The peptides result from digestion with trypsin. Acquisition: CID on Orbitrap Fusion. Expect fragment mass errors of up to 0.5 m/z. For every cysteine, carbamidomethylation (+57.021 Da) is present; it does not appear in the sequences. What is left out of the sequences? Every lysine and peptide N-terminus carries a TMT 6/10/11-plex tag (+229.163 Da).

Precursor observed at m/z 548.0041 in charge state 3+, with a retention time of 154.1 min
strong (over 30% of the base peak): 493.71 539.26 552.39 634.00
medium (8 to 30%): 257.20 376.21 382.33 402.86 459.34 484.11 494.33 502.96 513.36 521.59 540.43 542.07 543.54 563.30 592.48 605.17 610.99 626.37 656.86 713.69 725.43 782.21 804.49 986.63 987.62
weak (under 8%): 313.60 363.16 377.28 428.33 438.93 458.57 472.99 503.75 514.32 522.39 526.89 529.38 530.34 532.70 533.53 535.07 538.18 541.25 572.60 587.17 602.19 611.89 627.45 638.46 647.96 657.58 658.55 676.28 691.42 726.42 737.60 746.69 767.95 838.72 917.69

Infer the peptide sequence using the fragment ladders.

Precursor at m/z 548.0041 and 3+, hence neutral mass 1640.990 Da.

The y ladder begins at 19.018 (water plus a proton) and is read from the C-terminus:
y1 376.21: +357.19 = K(+229.16)
y2 539.26: +163.05 = Y
y3 638.46: +99.20 = V
y4 725.43: +86.97 = S
Between the last y ion and the whole peptide (MH+): 916.57 = residues not identified by this step

From a start of one proton (1.007), the b ions read from the N-terminal end:
b 691.42: +690.41 = residues not identified by this step
b 804.49: +113.07 = L/I
b 917.69: +113.20 = L/I

Result: <gap 690.41>LLSVYK, incomplete where a mass is shown. Each L may be isoleucine.

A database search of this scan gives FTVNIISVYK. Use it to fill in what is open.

690.41 = (tmt)-FTVN (calculated 690.390)
Its calculated mass is 1640.991 Da, and the precursor gives 1640.990.

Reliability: near certain, 99%
Labelled peaks: 376.21 [y1] | 402.86 [b5++] | 459.34 [b6++] | 493.71 [b7-H2O++] | 502.96 [b7++] | 539.26 [y2] | 540.43 [y2 13C] | 542.07 [p-H2O+++] | 543.54 [b8-H2O++] | 552.39 [b8++] | 634.00 [b9++] | 638.46 [y3] | 691.42 [b4] | 725.43 [y4] | 726.42 [y4 13C] | 804.49 [b5] | 917.69 [b6] | 986.63 [b7-H2O] | 987.62 [b7-H2O 13C]